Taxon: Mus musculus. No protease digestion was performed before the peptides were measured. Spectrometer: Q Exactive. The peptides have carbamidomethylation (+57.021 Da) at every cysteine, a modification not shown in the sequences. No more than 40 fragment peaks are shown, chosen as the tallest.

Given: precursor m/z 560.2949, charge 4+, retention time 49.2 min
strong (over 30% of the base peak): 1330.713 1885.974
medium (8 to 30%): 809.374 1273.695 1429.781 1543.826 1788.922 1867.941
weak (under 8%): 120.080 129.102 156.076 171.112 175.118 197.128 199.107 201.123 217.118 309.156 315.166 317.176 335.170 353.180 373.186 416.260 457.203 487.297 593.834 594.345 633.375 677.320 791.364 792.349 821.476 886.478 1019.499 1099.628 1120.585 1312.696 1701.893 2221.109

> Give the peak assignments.
175.118 → y1
416.260 → y4
487.297 → y5
1099.628 → y11
593.834 → y12²⁺
1273.695 → y13
1330.713 → y14
1429.781 → y15
1543.826 → y16
1701.893 → y18
1788.922 → y19
1885.974 → y20
353.180 → b4
809.374 → b9
1312.696 → y14-H2O
335.170 → b4-H2O
677.320 → b8-H2O
791.364 → b9-H2O
792.349 → b9-NH3
171.112 → internal-AV
199.107 → internal-PT
315.166 → internal-TNV
457.203 → internal-PSGTN

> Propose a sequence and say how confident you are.
PGPTPSGTNVGSSGRSPSKAVAAR, 0.99

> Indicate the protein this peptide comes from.
Protein transport protein Sec61 subunit beta (Sec61b, Q9CQS8), residues 2 to 25.